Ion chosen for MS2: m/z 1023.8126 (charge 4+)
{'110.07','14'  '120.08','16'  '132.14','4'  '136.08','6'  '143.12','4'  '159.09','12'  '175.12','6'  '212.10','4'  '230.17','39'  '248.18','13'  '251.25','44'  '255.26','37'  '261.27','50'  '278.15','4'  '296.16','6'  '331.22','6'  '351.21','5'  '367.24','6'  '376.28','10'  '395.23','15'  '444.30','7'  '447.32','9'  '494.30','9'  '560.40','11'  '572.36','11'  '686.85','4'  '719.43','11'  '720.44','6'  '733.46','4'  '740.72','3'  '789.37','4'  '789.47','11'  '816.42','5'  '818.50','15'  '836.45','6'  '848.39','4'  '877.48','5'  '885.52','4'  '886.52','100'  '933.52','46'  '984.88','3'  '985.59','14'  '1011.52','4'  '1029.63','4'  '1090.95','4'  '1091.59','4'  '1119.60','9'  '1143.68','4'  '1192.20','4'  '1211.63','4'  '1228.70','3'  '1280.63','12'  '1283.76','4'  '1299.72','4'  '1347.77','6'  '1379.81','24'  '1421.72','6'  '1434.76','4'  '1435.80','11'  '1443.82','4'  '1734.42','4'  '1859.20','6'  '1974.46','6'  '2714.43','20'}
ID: [TMT6plex]-TIQFVDWC[Carbamidomethyl]PTGFK[TMT6plex]VGINYQPPTVVPGGDLAK[TMT6plex] - firm
Formula: C182[13C]12H298N41[15N]3O50S | Matched intensity: 53% | Bond coverage: 14 of 30 | Neutral mass: 4091.221 Da
Peak identities: 120.08: F immonium | 136.08: Y immonium | 159.09: W immonium | 212.10: int. PGG | 230.17: tag ion | 278.15: int. PPT-H2O | 296.16: int. PPT | 331.22: b1 | 376.28: y1 | 395.23: int. PPTV | 444.30: b2 | 447.32: y2 | 494.30: int. PPTVV | 560.40: y3 | 572.36: b3 | 719.43: b4 | 789.47: y6 | 818.50: b5 | 886.52: y7 | 933.52: b6 | 985.59: y8 | 1011.52: b13-NH3²⁺ | 1119.60: b7 | 1379.81: y12

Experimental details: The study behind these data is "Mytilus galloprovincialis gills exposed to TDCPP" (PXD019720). Species sampled: Mytilus galloprovincialis. Experimental condition: run type: fraction series; material: gills; mixed conditions: control, solvent control (acetone) and TDCPP 10 µg/L at 7 and 28 days; extract: high pH reversed-phase peptide fraction; fraction: fraction 8. Digestion enzyme: trypsin. For these measurements the instrument was LTQ Orbitrap Elite.